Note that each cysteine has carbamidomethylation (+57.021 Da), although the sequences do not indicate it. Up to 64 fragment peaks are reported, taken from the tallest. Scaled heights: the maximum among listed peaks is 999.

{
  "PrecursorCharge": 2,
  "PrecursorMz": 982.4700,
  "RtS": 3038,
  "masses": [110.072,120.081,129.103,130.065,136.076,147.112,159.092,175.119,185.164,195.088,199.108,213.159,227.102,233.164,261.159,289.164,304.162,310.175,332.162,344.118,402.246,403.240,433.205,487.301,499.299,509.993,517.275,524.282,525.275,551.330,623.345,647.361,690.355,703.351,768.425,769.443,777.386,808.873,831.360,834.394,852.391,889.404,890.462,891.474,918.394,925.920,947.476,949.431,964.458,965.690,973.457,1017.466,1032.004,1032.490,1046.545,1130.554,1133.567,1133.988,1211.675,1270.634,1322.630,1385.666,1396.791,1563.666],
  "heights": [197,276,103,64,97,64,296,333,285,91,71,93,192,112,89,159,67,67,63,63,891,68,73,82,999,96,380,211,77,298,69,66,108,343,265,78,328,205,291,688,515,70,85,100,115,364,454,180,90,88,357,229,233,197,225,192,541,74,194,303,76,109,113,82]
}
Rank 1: LFSGSSDHSVIMWDIGGR (confident)
Modified residues: none; Calculated mass: 1962.9258 Da; Mass error: -0.2 ppm; Cleavages seen: 14 of 17; Protein's organism: Homo sapiens; Precursor neutral mass: 1962.925 Da; Residues the ladder does not order: G4-S6
Assignments:
mz,ion
110.072,Imm-H
120.081,Imm-F
159.092,Imm-W
175.119,y1
185.164,internal-VI-28
213.159,internal-VI
233.164,a2
261.159,b2
289.164,y3
402.246,y4
517.275,y5
703.351,y6
808.873,y15^2
831.360,b8
834.394,y7
852.391,y16^2
918.394,b9
925.920,y17^2
947.476,y8
973.457,prec-18^2
1017.466,b10
1046.545,y9
1130.554,b11
1133.567,y10
1270.634,y11
1385.666,y12

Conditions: Sample species: Homo sapiens. Fragment ions were generated by HCD.